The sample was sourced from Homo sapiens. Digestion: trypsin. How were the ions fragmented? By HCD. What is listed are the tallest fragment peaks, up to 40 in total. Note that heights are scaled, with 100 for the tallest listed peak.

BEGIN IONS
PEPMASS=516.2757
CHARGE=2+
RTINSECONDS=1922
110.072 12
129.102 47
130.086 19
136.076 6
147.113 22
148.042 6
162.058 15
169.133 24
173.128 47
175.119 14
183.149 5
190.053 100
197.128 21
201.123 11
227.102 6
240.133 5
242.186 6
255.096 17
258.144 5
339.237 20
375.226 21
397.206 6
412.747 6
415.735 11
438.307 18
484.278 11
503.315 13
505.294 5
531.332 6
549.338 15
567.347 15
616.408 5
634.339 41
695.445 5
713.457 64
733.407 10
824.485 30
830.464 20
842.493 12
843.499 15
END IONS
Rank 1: [Acetyl]-M[Oxidation]EPLKVEK (0.99)
Modified residues: acetylation on the N-terminus and oxidation on M1 | Elemental formula: C45H78N10O15S | Error: -0.0 ppm | Explained intensity: 62% | Bond coverage: 6 of 7 | From protein: Histone-lysine N-methyltransferase SMYD3 (SMYD3, Q9H7B4) | Residues: 1-8 | Taxon: Homo sapiens | Measured neutral mass: 1030.537 Da | Stretches of unproven order: V6-E7
What each peak is:
ion	m/z
b1	190.053
y6	713.457
y1-H2O	129.102
y7-H2O	824.485
y1	147.113
y3	375.226
int(PLK)	339.237
y1-NH3	130.086
int(PLKV)	438.307
b2-CH4SO	255.096
a1	162.058
int(PLKVE)	567.347
y4	503.315
y7	842.493
p-CH4SO++	484.278
int(EP)	227.102
int(LK)	242.186
y7-H2O++	412.747
y2-H2O	258.144
y6-H2O	695.445
y5	616.408